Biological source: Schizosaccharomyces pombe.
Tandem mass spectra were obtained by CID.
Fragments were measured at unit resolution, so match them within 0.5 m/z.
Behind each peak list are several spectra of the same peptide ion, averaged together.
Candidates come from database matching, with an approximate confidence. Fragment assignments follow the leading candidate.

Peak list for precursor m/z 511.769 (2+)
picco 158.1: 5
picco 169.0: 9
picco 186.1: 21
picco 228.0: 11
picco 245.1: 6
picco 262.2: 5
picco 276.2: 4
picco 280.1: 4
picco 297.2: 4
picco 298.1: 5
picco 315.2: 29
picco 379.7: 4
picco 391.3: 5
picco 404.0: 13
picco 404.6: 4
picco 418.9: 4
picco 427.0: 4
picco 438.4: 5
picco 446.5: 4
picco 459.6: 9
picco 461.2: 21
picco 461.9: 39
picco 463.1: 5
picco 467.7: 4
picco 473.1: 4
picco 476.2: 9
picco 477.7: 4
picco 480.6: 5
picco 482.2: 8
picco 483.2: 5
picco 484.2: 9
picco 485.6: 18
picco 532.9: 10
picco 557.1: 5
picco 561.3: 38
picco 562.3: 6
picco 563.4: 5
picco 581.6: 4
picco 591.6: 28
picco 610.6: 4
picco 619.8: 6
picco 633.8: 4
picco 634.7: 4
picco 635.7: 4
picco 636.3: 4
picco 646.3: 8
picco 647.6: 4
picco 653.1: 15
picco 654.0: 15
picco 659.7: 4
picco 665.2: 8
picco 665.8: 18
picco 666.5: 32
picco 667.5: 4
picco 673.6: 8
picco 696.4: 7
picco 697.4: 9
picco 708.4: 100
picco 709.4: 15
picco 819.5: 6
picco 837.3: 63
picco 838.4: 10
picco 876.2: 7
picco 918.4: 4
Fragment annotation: 561.3 [y5], 708.4 [y6], 837.3 [y7], 186.1 [b2], 315.2 [b3], 461.9 [b4], 228.0 [y2-H2O], 819.5 [y7-H2O], 169.0 [b2-NH3], 297.2 [b3-H2O], 298.1 [b3-NH3], 158.1 [a2], 562.3 [y5 iso1], 709.4 [y6 iso1], 838.4 [y7 iso1]
Interpretation: NAEFAPFVK
Assignment confidence: 99%
Could also be: none
Share of listed intensity explained: 49% | Bonds covered: 3 of 8 | Organism: Schizosaccharomyces pombe